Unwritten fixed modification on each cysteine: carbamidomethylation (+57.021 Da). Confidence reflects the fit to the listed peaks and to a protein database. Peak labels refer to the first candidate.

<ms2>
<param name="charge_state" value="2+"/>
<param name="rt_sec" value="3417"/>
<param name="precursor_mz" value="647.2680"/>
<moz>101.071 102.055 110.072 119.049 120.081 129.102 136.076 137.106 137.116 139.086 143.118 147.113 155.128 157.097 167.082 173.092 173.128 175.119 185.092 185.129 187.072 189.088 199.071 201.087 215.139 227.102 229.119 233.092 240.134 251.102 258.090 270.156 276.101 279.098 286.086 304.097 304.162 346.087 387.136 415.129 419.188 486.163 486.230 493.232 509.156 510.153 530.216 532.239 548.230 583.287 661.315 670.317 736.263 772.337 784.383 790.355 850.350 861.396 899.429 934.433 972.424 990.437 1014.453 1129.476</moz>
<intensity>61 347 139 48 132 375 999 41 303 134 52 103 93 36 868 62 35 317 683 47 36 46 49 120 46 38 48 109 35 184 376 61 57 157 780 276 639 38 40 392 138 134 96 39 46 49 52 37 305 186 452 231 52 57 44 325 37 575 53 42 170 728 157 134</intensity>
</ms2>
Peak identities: y1 +R = 175.119 | y2 +E = 304.162 | y3 +D = 419.188 | y4 +E = 548.230 | y5 +L = 661.315 | y6 +E = 790.355 | y7 +A = 861.396 | y8 +E = 990.437 | b2 +(+43.01)-EM = 304.097 | y4-18 = 530.216 | y8-18 = 972.424 | b2-18 = 286.086 | b3-18 = 415.129 | b4-18 = 486.163 | a2 = 276.101 | internal EA-28 = 173.092 | internal EA = 201.087 | Imm-E = 102.055
Suggested sequence: (+43.01)-EMEAELEDER
ID confidence: 99%
Could also be: none
Modified residues: carbamylation on the N-terminus
Formula: C50H80N14O24S
Error: +1.8 ppm
Share of listed intensity explained: 47%
Cleavages seen: 8 of 9
Measured neutral mass: 1292.521 Da

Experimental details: Sample source (organism): Homo sapiens. Experimental condition: material: formalin-fixed paraffin-embedded tumor tissue; clinical group: diffuse large B-cell lymphoma; mixed: patient tumor and super-SILAC cell line standard; extract: tryptic peptides, strong anion exchange fractionation. Proteolysis was carried out with trypsin. Ion dissociation was performed by HCD.